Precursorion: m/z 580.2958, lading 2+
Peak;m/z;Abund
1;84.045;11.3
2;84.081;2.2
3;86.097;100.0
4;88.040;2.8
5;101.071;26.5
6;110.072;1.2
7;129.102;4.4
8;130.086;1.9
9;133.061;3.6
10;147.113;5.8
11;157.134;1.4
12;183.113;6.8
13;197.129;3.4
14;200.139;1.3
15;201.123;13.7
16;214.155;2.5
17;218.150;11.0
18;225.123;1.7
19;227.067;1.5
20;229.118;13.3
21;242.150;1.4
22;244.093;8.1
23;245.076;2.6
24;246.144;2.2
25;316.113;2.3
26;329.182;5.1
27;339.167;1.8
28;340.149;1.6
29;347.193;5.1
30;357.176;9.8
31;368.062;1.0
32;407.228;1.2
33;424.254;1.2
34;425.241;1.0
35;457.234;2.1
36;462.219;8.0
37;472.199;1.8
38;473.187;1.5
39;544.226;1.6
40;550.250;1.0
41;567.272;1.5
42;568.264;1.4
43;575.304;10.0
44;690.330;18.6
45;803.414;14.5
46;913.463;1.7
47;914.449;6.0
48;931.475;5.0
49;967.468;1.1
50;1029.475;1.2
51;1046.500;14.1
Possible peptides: {"IDQLDLDEAK": "99%"}
Modified residues: none
Calculated monoisotopic mass: 1158.5768 Da
Precursor error: +0.2 ppm
Share of listed intensity explained: 91%
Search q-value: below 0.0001
Source protein: Ribosomal protein L30 ferredoxin-like fold domain-containing protein (LtaPh_0408300, A0A640K8G1)
Location: 198-207
Protein's organism: Leishmania tarentolae
Neutral mass: 1158.577 Da
Marked peaks: 84.045 [immonium E-18]; 84.081 [immonium K-17]; 86.097 [immonium L/I]; 88.040 [immonium D]; 101.071 [immonium Q]; 129.102 [y1-18]; 130.086 [y1-17]; 147.113 [y1]; 200.139 [y2-18]; 201.123 [a2]; 214.155 [internal QL-28]; 218.150 [y2]; 227.067 [internal DE-18]; 229.118 [b2]; 242.150 [internal QL]; 244.093 [internal DQ]; 245.076 [internal DE]; 316.113 [internal DEA]; 329.182 [a3]; 339.167 [b3-18]; 340.149 [b3-17]; 347.193 [y3]; 357.176 [b3]; 457.234 [y8-18^2]; 462.219 [y4]; 473.187 [internal DLDE]; 567.272 [b5-18]; 568.264 [b5-17]; 575.304 [y5]; 690.330 [y6]; 803.414 [y7]; 913.463 [y8-18]; 914.449 [y8-17]; 931.475 [y8]; 1029.475 [y9-17]; 1046.500 [y9]

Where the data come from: Species listed for the study: Leishmania tarentolae and Trypanosoma cruzi cruzi. The peptides result from digestion with trypsin. Instrument used: Q Exactive.